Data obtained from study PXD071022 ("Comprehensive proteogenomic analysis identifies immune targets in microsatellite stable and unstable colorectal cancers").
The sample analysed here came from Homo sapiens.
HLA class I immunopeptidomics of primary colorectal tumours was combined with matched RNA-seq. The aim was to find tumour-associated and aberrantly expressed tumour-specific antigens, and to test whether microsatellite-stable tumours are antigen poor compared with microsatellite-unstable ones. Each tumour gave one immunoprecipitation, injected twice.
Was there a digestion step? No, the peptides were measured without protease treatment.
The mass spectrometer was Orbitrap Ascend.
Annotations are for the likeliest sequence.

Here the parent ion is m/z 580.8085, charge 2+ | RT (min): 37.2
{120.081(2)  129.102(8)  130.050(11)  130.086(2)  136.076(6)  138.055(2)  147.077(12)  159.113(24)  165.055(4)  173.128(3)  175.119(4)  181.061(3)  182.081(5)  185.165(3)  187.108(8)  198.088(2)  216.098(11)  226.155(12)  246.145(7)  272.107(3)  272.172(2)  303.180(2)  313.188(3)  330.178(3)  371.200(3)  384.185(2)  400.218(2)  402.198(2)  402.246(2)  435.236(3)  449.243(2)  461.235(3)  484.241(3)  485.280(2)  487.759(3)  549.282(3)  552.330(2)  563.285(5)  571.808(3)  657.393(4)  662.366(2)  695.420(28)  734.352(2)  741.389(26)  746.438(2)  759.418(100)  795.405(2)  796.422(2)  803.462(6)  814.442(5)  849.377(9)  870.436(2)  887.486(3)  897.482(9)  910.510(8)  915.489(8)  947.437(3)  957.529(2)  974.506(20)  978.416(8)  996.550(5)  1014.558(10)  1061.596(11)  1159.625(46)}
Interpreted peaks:
159.113 a2
175.119 y1
187.108 b2
246.145 a3
303.180 y2
384.185 b4-H2O
402.198 b4
402.246 y3
485.280 y4-CH4SO
487.759 y8++
549.282 y4
571.808 parent-H2O++
662.366 y5
695.420 y6-CH4SO
759.418 y6
887.486 y7
910.510 y8-CH4SO
974.506 y8
ID: SVSQPIM[+15.9949]VQR (99%)
PTMs: oxidation on M7
Chemical formula: C48H85N15O16S
Calculated monoisotopic mass: 1159.6019 Da
Bond coverage: 8 of 9
Taxon: Homo sapiens
Precursor neutral mass: 1159.602 Da
Order not shown by the fragments: S1-V2